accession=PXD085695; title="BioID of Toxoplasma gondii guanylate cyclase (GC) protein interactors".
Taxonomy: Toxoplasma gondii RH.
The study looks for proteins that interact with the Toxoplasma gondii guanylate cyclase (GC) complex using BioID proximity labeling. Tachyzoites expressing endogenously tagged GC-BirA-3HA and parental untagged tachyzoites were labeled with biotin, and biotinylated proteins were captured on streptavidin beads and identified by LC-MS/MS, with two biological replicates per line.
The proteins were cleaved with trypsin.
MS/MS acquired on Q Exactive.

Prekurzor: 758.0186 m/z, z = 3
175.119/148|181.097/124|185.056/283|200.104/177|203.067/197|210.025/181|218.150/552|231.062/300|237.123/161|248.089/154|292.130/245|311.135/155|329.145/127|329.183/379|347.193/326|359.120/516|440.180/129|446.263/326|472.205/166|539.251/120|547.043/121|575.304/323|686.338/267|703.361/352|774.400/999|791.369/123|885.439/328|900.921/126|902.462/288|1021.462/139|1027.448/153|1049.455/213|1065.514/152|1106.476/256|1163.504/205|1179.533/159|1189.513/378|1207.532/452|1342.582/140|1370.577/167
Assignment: DDQLYREEGTYQAQEVEAK (confidence 99%)
PTMs: none
Error: +2.1 ppm
Matched intensity: 81%
Bonds covered: 14 of 18
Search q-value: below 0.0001
Annotation: [(218.150, "y2"), (347.193, "y3"), (446.263, "y4"), (575.304, "y5"), (703.361, "y6"), (774.400, "y7"), (902.462, "y8"), (1065.514, "y9"), (900.921, "y15^2"), (231.062, "b2"), (359.120, "b3"), (472.205, "b4"), (791.369, "b6"), (1049.455, "b8"), (1106.476, "b9"), (1207.532, "b10"), (1370.577, "b11"), (329.183, "y3-H2O"), (686.338, "y6-NH3"), (885.439, "y8-NH3"), (1189.513, "b10-H2O"), (203.067, "a2"), (1021.462, "a8"), (1179.533, "a10"), (200.104, "internal-QA"), (292.130, "internal-YQ"), (311.135, "internal-AQE-H2O"), (329.145, "internal-AQE")]